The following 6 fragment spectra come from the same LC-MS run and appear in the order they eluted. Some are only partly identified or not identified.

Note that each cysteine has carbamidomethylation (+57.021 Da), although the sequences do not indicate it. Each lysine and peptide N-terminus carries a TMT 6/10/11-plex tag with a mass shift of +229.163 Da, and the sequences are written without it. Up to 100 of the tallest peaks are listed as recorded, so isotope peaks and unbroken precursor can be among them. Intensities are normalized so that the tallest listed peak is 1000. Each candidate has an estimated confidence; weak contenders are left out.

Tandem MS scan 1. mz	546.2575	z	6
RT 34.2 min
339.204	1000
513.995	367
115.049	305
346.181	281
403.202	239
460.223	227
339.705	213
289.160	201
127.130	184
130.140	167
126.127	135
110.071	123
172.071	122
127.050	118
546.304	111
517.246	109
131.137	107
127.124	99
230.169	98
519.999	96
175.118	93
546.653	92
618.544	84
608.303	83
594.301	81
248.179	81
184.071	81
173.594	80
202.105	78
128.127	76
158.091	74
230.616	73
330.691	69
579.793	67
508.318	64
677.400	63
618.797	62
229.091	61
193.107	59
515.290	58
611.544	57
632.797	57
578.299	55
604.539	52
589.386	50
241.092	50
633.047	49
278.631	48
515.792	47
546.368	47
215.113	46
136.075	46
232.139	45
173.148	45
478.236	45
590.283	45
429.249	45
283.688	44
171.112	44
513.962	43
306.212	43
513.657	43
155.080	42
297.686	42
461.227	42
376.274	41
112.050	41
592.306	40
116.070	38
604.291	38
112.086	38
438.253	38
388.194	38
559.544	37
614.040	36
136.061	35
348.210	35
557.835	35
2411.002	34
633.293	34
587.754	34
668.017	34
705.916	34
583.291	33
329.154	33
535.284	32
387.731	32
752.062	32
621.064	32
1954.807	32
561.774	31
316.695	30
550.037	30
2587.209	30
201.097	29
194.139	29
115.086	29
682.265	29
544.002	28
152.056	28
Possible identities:
1. RAHT[Phospho]PTPGIYM[Oxidation]GRPTHSGGGGGGGGGGGGGGGGR (85%)
2. another sequence or form (15%)
Calculated mass: 3271.5006 Da
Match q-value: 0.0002
Protein: Transformer-2 protein homolog alpha (TRA2A, Q13595)
Protein's organism: Homo sapiens
Fragment assignments:
* 110.071 = imm. H
* 112.086 = imm. R-NH3
* 115.049 = int(GG)
* 126.127 = reporter
* 127.124 = reporter
* 127.130 = reporter
* 128.127 = reporter
* 130.140 = reporter
* 131.137 = reporter
* 136.075 = imm. Y
* 155.080 = int(PG)
* 158.091 = y1-NH3+
* 171.112 = int(GI)
* 172.071 = int(GGG)
* 173.594 = y4++
* 175.118 = y1+
* 202.105 = y5++
* 215.113 = y2-NH3+
* 229.091 = int(GGGG)
* 230.169 = intact tag
* 230.616 = y6++
* 232.139 = y2+
* 289.160 = y3+
* 297.686 = b3++
* 329.154 = y4-NH3+
* 339.204 = b4-H3PO4++
* 339.705 = b4-H3PO4++ iso1
* 346.181 = y4+
* 387.731 = b5-H3PO4++
* 388.194 = b4++
* 403.202 = y5+
* 438.253 = b6-H3PO4++
* 460.223 = y6+
* 461.227 = y6+ iso1
* 478.236 = b6-H2O++
* 515.290 = b8-H3PO4++
* 515.792 = b8-H3PO4++ iso1
* 517.246 = y7+
* 587.754 = y18++
* 677.400 = b4-H3PO4+

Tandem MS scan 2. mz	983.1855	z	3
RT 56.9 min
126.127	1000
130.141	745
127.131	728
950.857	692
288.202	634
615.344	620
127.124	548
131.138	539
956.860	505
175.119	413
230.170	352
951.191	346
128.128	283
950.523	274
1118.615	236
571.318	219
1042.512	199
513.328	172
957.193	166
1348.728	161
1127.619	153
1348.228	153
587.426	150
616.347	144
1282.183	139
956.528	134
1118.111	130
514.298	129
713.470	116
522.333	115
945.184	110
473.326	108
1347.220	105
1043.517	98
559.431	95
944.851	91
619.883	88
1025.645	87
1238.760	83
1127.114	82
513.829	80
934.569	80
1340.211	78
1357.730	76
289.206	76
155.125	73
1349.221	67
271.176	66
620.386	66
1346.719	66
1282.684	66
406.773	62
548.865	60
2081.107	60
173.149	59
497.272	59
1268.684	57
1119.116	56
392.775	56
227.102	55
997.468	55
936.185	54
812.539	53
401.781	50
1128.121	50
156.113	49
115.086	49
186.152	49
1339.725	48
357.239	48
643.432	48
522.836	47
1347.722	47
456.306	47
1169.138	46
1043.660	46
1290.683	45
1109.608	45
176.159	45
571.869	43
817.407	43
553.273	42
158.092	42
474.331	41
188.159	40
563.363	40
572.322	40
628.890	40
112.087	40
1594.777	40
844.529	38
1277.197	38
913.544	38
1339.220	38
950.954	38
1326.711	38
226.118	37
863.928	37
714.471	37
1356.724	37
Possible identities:
1. KGS[Phospho]VVNVNPTNTRPQSDTPEIR (75%)
2. KGSVVNVNPTNT[Phospho]RPQSDTPEIR (10%)
3. KGSVVNVNPT[Phospho]NTRPQSDTPEIR (10%)
Same sequence; the site is what is uncertain.
Protein: Mitogen-activated protein kinase kinase kinase kinase 4 (MAP4K4, O95819)
Protein's organism: Homo sapiens
Fragment assignments (first sequence):
* 112.087 = imm. R-NH3
* 126.127 = reporter
* 127.124 = reporter
* 127.131 = reporter
* 128.128 = reporter
* 130.141 = reporter
* 131.138 = reporter
* 158.092 = y1-NH3+
* 175.119 = y1+
* 226.118 = int(PQ)
* 227.102 = int(PE)
* 230.170 = intact tag
* 271.176 = y2-NH3+
* 288.202 = y2+
* 289.206 = y2+ iso1
* 357.239 = b3-H3PO4++
* 406.773 = b4-H3PO4++
* 456.306 = b5-H3PO4++
* 497.272 = y4-NH3+
* 513.328 = b6-H3PO4++
* 513.829 = b6-H3PO4++ iso1
* 514.298 = y4+
* 559.431 = a1+
* 587.426 = b1+
* 615.344 = y5+
* 616.347 = y5+ iso1
* 619.883 = b8-H3PO4++
* 620.386 = b8-H3PO4++ iso1
* 713.470 = b3-H3PO4+
* 714.471 = b3-H3PO4+ iso1
* 812.539 = b4-H3PO4+
* 817.407 = y7+
* 950.523 = p-H3PO4+++
* 950.857 = p-H3PO4+++ iso1
* 951.191 = p-H3PO4+++ iso2
* 1025.645 = b6-H3PO4+
* 1042.512 = y9+
* 1043.517 = y9+ iso1
* 1118.111 = b17-H3PO4++
* 1118.615 = b17-H3PO4++ iso1
* 1119.116 = b17-H3PO4++ iso2
* 1238.760 = b8-H3PO4+
* 1594.777 = y14-NH3+

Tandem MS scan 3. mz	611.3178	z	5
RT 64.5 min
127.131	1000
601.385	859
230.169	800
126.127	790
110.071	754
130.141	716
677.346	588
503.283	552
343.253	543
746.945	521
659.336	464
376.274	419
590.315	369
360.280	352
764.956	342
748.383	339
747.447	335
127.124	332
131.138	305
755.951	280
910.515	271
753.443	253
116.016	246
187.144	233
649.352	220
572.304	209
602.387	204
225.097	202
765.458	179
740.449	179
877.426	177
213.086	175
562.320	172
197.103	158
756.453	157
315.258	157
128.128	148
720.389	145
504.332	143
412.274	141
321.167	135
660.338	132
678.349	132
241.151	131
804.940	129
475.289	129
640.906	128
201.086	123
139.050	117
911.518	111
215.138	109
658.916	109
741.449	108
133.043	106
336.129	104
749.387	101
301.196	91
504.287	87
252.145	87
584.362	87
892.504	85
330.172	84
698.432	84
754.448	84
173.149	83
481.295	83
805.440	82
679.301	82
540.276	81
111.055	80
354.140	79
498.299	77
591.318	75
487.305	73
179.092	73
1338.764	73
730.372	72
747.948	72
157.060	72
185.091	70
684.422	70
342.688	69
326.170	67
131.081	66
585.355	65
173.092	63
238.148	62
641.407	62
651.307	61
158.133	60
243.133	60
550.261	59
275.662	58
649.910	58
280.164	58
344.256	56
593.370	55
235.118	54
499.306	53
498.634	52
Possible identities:
1. LCSSAETLESHPDIGKST[Phospho]PQK (85%)
2. LCSSAETLESHPDIGKS[Phospho]TPQK (10%)
Same sequence; the site is what is uncertain.
Calculated mass: 3051.5557 Da
Protein: Histone-lysine N-methyltransferase NSD2 (NSD2, O96028)
Protein's organism: Homo sapiens
Fragment assignments (first sequence):
* 110.071 = imm. H
* 126.127 = reporter
* 127.124 = reporter
* 127.131 = reporter
* 128.128 = reporter
* 130.141 = reporter
* 131.138 = reporter
* 133.043 = imm. C(cam)
* 173.092 = int(AE-CO)
* 185.091 = int(PD-CO)
* 187.144 = int(TL-CO)
* 197.103 = int(SH-CO)
* 201.086 = int(AE)
* 213.086 = int(PD)
* 215.138 = int(TL)
* 225.097 = int(SH)
* 230.169 = intact tag
* 235.118 = int(HP)
* 243.133 = int(LE)
* 301.196 = y3++
* 315.258 = a1+
* 326.170 = int(PDI)
* 336.129 = int(ESH-H2O)
* 343.253 = b1+
* 344.256 = b1+ iso1
* 354.140 = int(ESH)
* 376.274 = y1+
* 475.289 = a2+
* 487.305 = y2-NH3+
* 503.283 = b2+
* 504.287 = b2+ iso1
* 504.332 = y2+
* 562.320 = a3+
* 572.304 = b3-H2O+
* 584.362 = y3-NH3+
* 590.315 = b3+
* 591.318 = b3+ iso1
* 593.370 = y7-H3PO4++
* 601.385 = y3+
* 602.387 = y3+ iso1
* 649.352 = a4+
* 649.910 = y8-H3PO4++
* 659.336 = b4-H2O+
* 660.338 = b4-H2O+ iso1
* 677.346 = b4+
* 678.349 = b4+ iso1
* 684.422 = y4-H3PO4+
* 720.389 = a5+
* 730.372 = b5-H2O+
* 740.449 = int(PDIGK)
* 741.449 = int(PDIGK) iso1
* 748.383 = b5+
* 749.387 = b5+ iso1
* 755.951 = y10-H3PO4++
* 756.453 = y10-H3PO4++ iso1
* 804.940 = y10++
* 805.440 = y10++ iso1
* 877.426 = b6+

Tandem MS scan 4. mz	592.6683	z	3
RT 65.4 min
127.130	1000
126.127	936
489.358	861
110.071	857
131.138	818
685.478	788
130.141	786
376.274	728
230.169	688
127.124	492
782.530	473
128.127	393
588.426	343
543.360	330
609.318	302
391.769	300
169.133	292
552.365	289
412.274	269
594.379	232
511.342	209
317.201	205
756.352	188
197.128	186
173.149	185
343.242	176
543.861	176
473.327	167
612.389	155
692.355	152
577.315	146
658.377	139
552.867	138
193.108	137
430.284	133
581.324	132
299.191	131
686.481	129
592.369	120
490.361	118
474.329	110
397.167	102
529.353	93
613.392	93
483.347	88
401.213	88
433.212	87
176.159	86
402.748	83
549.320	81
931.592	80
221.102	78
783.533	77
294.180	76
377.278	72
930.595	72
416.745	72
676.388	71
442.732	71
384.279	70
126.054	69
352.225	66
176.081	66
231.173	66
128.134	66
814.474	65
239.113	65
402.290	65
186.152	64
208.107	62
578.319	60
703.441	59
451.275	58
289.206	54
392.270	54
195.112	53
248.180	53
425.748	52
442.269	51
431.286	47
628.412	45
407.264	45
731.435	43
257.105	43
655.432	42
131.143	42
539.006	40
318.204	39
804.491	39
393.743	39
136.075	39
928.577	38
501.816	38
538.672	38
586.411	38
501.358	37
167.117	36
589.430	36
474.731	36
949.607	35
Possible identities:
1. S[Phospho]LVM[Oxidation]HTPPVLK (99%)
Calculated mass: 1774.9822 Da
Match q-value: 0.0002
Protein: Proliferation marker protein Ki-67 (MKI67, P46013)
Protein's organism: Homo sapiens
Fragment assignments:
* 110.071 = imm. H
* 126.127 = reporter
* 127.124 = reporter
* 127.130 = reporter
* 128.127 = reporter
* 128.134 = reporter
* 130.141 = reporter
* 131.138 = reporter
* 131.143 = reporter
* 167.117 = int(PP-CO)
* 169.133 = int(PV-CO)
* 195.112 = int(PP)
* 197.128 = int(PV)
* 221.102 = int(HT-H2O)
* 230.169 = intact tag
* 231.173 = intact tag iso1
* 239.113 = int(HT)
* 294.180 = int(PPV)
* 343.242 = y4++
* 376.274 = y1+
* 377.278 = y1+ iso1
* 391.769 = y5++
* 392.270 = y5++ iso1
* 397.167 = b1+
* 407.264 = int(PPVL)
* 412.274 = b2-H3PO4+
* 489.358 = y2+
* 490.361 = y2+ iso1
* 501.816 = y7-H2O++
* 511.342 = b3-H3PO4+
* 581.324 = a3+
* 588.426 = y3+
* 589.430 = y3+ iso1
* 609.318 = b3+
* 658.377 = b4-H3PO4+
* 685.478 = y4+
* 686.481 = y4+ iso1
* 692.355 = b4-CH4SO+
* 756.352 = b4+
* 782.530 = y5+
* 783.533 = y5+ iso1

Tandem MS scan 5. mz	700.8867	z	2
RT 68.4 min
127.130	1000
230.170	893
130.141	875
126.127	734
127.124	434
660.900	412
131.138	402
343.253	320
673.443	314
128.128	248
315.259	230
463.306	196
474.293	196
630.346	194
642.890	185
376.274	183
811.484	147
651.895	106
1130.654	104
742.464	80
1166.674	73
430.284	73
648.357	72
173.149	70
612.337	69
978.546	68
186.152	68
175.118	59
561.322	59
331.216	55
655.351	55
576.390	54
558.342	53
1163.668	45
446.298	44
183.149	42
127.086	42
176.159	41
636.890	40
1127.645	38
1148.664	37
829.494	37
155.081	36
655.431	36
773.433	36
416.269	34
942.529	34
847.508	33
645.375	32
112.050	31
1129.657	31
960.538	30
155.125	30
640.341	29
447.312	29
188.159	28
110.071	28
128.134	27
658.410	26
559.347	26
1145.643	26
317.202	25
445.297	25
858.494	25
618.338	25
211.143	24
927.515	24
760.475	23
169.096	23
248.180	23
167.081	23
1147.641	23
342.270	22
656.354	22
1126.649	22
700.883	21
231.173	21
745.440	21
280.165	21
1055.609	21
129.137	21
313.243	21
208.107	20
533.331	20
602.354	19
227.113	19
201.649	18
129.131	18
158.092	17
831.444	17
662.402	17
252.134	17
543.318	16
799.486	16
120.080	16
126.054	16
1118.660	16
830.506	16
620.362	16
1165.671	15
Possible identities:
1. IMSS[Phospho]PLSK (95%)
Calculated mass: 1399.7552 Da
Fragment assignments:
* 126.127 = reporter
* 127.124 = reporter
* 127.130 = reporter
* 128.128 = reporter
* 128.134 = reporter
* 129.131 = reporter
* 129.137 = reporter
* 130.141 = reporter
* 131.138 = reporter
* 230.170 = intact tag
* 231.173 = intact tag iso1
* 315.259 = a1+
* 343.253 = b1+
* 376.274 = y1+
* 445.297 = y2-H2O+
* 446.298 = a2+
* 463.306 = y2+
* 474.293 = b2+
* 533.331 = a3+
* 543.318 = b3-H2O+
* 561.322 = b3+
* 576.390 = y3+
* 630.346 = b4-H3PO4+
* 651.895 = p-H3PO4++
* 655.431 = y4-H2O+
* 673.443 = y4+
* 700.883 = p++
* 742.464 = y5-H3PO4+
* 829.494 = y6-H3PO4+
* 927.515 = b7-H3PO4+
* 960.538 = y7-H3PO4+

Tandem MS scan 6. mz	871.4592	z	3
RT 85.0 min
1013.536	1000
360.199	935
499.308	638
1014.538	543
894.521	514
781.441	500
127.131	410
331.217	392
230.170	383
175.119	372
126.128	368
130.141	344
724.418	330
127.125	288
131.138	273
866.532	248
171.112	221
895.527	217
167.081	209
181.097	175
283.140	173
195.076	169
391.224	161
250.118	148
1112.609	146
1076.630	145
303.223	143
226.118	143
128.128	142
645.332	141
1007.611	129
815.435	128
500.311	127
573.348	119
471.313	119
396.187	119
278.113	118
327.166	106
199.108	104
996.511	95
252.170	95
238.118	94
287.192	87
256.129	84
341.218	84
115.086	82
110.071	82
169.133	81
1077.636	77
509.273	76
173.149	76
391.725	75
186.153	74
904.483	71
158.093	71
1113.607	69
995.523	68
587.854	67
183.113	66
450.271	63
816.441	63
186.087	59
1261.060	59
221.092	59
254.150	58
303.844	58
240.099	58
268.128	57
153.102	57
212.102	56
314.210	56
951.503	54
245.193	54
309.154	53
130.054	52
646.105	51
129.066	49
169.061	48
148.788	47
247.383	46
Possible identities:
1. TPAPQGLLS[Phospho]PTQVPTGLGLDGQR (95%)
2. TPAPQGLLSPT[Phospho]QVPTGLGLDGQR (5%)
Same sequence; the site is what is uncertain.
Calculated mass: 2611.3574 Da
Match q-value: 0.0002
Protein: CDK5 and ABL1 enzyme substrate 2 (CABLES2, Q9BTV7)
Protein's organism: Homo sapiens
Fragment assignments (first sequence):
* 126.128 = reporter
* 127.125 = reporter
* 127.131 = reporter
* 128.128 = reporter
* 130.141 = reporter
* 131.138 = reporter
* 158.093 = y1-NH3+
* 171.112 = int(GL)
* 175.119 = y1+
* 181.097 = int(PT-H2O)
* 186.087 = int(QG)
* 199.108 = int(PT)
* 226.118 = int(PQ)
* 230.170 = intact tag
* 238.118 = y4++
* 256.129 = int(PTG)
* 283.140 = int(PQG)
* 303.223 = a1+
* 309.154 = int(PTQ-H2O)
* 327.166 = int(PTQ)
* 331.217 = b1+
* 341.218 = int(GLGL)
* 360.199 = y3+
* 471.313 = a3+
* 499.308 = b3+
* 500.311 = b3+ iso1
* 645.332 = y6+
* 724.418 = b5+
* 781.441 = b6+
* 815.435 = y8+
* 816.441 = y8+ iso1
* 866.532 = a7+
* 894.521 = b7+
* 895.527 = b7+ iso1
* 995.523 = y10-H2O+
* 996.511 = y10-NH3+
* 1007.611 = b8+
* 1013.536 = y10+
* 1014.538 = y10+ iso1
* 1076.630 = b9-H3PO4+
* 1077.636 = b9-H3PO4+ iso1
* 1112.609 = y11+
* 1113.607 = y11+ iso1

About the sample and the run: This sample is of Homo sapiens origin. The proteins had been digested by trypsin. MS/MS acquired on Q Exactive.